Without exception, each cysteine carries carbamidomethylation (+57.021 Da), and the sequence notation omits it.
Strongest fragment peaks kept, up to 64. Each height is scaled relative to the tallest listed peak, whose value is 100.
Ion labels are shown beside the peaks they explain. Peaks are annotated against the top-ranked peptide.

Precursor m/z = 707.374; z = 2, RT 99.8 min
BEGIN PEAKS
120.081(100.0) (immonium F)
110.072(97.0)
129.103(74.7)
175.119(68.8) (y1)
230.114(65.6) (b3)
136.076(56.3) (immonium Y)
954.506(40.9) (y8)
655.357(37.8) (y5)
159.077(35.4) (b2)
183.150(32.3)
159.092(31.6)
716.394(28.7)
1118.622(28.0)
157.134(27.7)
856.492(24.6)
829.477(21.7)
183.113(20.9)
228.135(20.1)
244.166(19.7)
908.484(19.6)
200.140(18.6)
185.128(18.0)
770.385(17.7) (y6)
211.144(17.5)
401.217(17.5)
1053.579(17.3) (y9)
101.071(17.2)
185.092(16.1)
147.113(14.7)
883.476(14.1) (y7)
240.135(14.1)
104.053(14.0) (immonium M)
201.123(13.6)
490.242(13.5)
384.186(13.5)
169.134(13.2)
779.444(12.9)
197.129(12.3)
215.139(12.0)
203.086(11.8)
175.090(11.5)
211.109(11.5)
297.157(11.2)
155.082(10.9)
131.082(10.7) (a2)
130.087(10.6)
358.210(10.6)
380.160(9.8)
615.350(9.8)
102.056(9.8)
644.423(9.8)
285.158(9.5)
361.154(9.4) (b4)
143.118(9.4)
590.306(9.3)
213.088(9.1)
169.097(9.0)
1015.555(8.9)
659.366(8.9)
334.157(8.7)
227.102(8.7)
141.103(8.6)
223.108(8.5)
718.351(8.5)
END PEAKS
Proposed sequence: SAAMVALDGFIYR
Confidence: confident, 99%
Other candidates: none found
PTMs: none; Formula: C64H100N16O18S; Calculated mass: 1412.7122 Da; Cleavages seen: 8 of 12; Residues whose order the peaks leave open: S1-A2, G9-Y12

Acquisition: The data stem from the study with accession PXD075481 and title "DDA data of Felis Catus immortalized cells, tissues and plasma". The sample derives from Felis catus. Conditions of this sample: material: brain tissue; health: healthy. Enzymatic digestion was performed using trypsin. Instrument: Q Exactive HF (fragmentation by HCD).